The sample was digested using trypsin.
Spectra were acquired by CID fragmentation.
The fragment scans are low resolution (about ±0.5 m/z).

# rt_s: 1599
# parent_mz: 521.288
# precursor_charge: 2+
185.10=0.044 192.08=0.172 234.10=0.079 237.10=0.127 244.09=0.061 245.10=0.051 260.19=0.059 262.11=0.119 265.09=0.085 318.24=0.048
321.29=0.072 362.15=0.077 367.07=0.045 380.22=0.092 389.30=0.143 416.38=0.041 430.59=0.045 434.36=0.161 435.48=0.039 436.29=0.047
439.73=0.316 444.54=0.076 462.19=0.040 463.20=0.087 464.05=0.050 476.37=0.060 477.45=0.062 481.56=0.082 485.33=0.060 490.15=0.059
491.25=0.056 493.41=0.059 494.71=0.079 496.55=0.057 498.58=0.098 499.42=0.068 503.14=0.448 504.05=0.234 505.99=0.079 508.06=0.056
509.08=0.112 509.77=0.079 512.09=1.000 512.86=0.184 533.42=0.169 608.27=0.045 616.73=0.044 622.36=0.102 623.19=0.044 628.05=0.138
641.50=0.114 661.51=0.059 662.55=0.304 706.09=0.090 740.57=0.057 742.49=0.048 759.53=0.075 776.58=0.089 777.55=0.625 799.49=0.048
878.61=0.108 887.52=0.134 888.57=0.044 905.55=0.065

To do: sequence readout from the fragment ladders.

The precursor, m/z 521.288 with charge state 2+, has neutral mass 1040.561 Da.

y series, C-terminal residue first, counted from water plus a proton (19.018):
y 321.29: +302.27 = residues left unassigned
y 434.36: +113.07 = L/I
y 533.42: +99.06 = V
y 662.55: +129.13 = E
y 777.55: +115.00 = D
y 878.61: +101.06 = T
Taking the last y ion from MH+ leaves 162.96 = Y

Start at 1.007 (a proton) and follow the b series from the N-terminus:
b2 265.09: +264.08 = perhaps T + Y (order unknown)
b3 380.22: +115.13 = D
b5 608.27: +228.05 = perhaps D + L/I, or E + V, or M + P, or N + N (order unknown)
b 887.52: +279.25 = residues left unassigned
The gap from the last b ion to the whole peptide (MH+, less water) is 136.04, which corresponds to residues left unassigned

From b 887.52, y 321.29 and the neutral mass: 166.23 = residues left unassigned

Reading, N- to C-terminus: YTDEVL<gap 166.23><gap 136.04> (unresolved stretches are given as masses). L stands for leucine or isoleucine, which have the same mass.

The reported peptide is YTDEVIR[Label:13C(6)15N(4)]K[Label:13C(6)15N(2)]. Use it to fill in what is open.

166.23 Da is R[Label:13C(6)15N(4)], whose residues add up to 166.109.
136.04 Da is K[Label:13C(6)15N(2)], whose residues add up to 136.109.
The whole peptide comes to 1040.562 Da, against 1040.561 measured.

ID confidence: confident, 99%
Fragment matches:
- a2, 237.10
- b2, 265.09
- y2, 321.29
- b3-H2O, 362.15
- b3, 380.22
- y6 2+, 389.30
- y3-H2O, 416.38
- y3, 434.36
- y3 iso1, 435.48
- y7 2+, 439.73
- prec-H2O 2+, 512.09
- y4, 533.42
- b5, 608.27
- y5, 662.55
- y6-H2O, 759.53
- y6, 777.55
- y7, 878.61
- b7, 887.52
- b7 iso1, 888.57